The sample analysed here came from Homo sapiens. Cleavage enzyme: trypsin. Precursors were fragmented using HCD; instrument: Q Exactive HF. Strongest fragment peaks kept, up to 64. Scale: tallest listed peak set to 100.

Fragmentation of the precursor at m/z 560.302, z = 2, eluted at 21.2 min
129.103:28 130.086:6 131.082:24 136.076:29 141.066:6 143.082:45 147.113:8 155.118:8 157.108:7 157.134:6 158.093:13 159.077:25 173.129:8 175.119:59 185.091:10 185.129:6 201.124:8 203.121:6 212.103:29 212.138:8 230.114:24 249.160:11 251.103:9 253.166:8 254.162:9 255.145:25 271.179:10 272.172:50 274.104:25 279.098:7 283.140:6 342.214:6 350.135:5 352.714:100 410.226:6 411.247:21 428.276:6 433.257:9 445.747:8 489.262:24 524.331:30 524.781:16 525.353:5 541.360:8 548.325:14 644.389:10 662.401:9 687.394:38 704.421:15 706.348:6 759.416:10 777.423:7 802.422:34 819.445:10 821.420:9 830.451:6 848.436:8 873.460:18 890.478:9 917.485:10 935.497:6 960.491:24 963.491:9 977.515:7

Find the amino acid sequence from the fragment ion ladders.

Converting the precursor at m/z 560.302 (2+) to neutral mass gives 1118.589 Da.

y series, read from the C-terminus, starting from water plus a proton (19.018):
y1 175.119: +156.101 = R
y2 272.172: +97.053 = P
y3 428.276: +156.104 = R
y4 541.360: +113.084 = L/I
y5 704.421: +163.061 = Y
y6 819.445: +115.024 = D
y7 890.478: +71.033 = A
y8 977.515: +87.037 = S
Remainder from the last y ion to MH+: 142.08 = maybe A + A

Start at 1.007 (a proton) and follow the b series from the N-terminus:
b2 143.082: +142.075 = maybe A + A
b3 230.114: +87.032 = S

Together the steps give [gap 142.075]SADYLRPR, with each open stretch written as its mass. L is written for L/I.

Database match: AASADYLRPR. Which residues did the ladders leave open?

- AA: calculated 142.074, observed 142.075
Calculated mass 1118.583 Da; observed 1118.589 Da.

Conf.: almost certain
Explained peaks:
175.119: y1
272.172: y2
428.276: y3
541.360: y4
704.421: y5
352.714: y5^2
819.445: y6
410.226: y6^2
890.478: y7
445.747: y7^2
977.515: y8
489.262: y8^2
524.781: y9^2
143.082: b2
230.114: b3
157.108: y1-18
158.093: y1-17
254.162: y2-18
255.145: y2-17
411.247: y3-17
524.331: y4-17
687.394: y5-17
802.422: y6-17
873.460: y7-17
960.491: y8-17
212.103: b3-18
283.140: b4-18
131.082: internal AS-28
141.066: internal AS-18
159.077: internal AS
251.103: internal DY-28
274.104: internal SAD
279.098: internal DY
350.135: internal ADY
433.257: internal YLR
136.076: immonium Y